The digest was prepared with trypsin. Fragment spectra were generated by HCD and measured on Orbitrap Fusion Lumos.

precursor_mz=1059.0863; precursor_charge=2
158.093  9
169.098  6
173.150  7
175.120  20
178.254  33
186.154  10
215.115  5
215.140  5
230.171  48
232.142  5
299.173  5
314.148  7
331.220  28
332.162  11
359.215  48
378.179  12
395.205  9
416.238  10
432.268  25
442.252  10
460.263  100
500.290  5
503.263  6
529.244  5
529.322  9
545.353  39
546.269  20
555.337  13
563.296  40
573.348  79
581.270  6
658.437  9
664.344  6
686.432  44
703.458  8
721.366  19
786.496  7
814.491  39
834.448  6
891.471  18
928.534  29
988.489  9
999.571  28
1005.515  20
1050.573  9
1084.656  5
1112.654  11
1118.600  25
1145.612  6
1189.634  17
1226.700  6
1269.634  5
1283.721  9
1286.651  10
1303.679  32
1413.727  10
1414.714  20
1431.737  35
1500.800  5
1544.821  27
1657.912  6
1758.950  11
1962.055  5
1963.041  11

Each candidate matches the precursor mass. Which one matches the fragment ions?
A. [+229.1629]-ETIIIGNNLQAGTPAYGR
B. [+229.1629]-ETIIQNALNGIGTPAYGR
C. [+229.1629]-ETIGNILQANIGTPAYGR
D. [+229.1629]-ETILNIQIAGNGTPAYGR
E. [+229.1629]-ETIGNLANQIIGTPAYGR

The answer is B. The number of matched b and y ions is 14 for A, 27 for B, 14 for C, 14 for D and 16 for E.

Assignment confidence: 99%
Fragment annotation:
m/z 158.093: y1-NH3
m/z 169.098: int(PA)
m/z 175.120: y1
m/z 215.115: y2-NH3
m/z 215.140: int(TI)
m/z 230.171: tag ion
m/z 232.142: y2
m/z 299.173: int(NAL)
m/z 314.148: int(QNA)
m/z 331.220: a1
m/z 332.162: int(PAY)
m/z 359.215: b1
m/z 378.179: y3-NH3
m/z 395.205: y3
m/z 432.268: a2
m/z 442.252: b2-H2O
m/z 460.263: b2
m/z 503.263: y10++
m/z 545.353: a3
m/z 546.269: y5-NH3
m/z 555.337: b3-H2O
m/z 563.296: y5
m/z 573.348: b3
m/z 658.437: a4
m/z 664.344: y6
m/z 686.432: b4
m/z 721.366: y7
m/z 786.496: a5
m/z 814.491: b5
m/z 834.448: y8
m/z 891.471: y9
m/z 928.534: b6
m/z 988.489: y10-NH3
m/z 999.571: b7
m/z 1005.515: y10
m/z 1050.573: p-NH3++
m/z 1084.656: a8
m/z 1112.654: b8
m/z 1118.600: y11
m/z 1189.634: y12
m/z 1226.700: b9
m/z 1283.721: b10
m/z 1286.651: y13-NH3
m/z 1303.679: y13
m/z 1413.727: y14-H2O
m/z 1414.714: y14-NH3
m/z 1431.737: y14
m/z 1544.821: y15
m/z 1657.912: y16
m/z 1758.950: y17